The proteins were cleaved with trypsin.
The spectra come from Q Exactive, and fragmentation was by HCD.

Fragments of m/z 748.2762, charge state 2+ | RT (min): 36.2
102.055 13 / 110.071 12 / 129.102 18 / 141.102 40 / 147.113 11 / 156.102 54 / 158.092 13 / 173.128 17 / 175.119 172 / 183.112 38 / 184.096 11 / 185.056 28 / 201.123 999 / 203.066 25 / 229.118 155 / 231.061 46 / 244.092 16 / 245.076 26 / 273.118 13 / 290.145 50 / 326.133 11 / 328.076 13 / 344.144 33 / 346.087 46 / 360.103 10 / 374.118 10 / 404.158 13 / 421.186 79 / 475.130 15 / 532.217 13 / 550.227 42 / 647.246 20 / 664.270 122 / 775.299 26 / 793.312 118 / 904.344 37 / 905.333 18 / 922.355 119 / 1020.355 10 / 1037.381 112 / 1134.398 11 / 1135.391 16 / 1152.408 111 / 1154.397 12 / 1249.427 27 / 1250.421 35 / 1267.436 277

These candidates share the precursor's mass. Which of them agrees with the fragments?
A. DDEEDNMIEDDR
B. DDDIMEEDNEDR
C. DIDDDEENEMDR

Option C: DIDDDEENEMDR. How many b and y ions does each candidate match? 4 for A, 5 for B and 12 for C.

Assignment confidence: confident
Marked peaks: y1 +R = 175.119; y2 +D = 290.145; y3 +M = 421.186; y4 +E = 550.227; y5 +N = 664.270; y6 +E = 793.312; y7 +E = 922.355; y8 +D = 1037.381; y9 +D = 1152.408; y10 +D = 1267.436; b2 +DI = 229.118; b3 +D = 344.144; y1-NH3 = 158.092; y2-NH3 = 273.118; y3-NH3 = 404.158; y4-H2O = 532.217; y5-NH3 = 647.246; y6-H2O = 775.299; y7-H2O = 904.344; y7-NH3 = 905.333; y8-NH3 = 1020.355; y9-H2O = 1134.398; y9-NH3 = 1135.391; y10-H2O = 1249.427; b3-H2O = 326.133; a2 = 201.123; int(DD-CO) = 203.066; int(DD) = 231.061; int(EN) = 244.092; int(DE) = 245.076; int(DDD) = 346.087; int(DDE) = 360.103; int(DEE) = 374.118; int(DDDE) = 475.130; Imm-E = 102.055; y10-H2O iso1 = 1250.421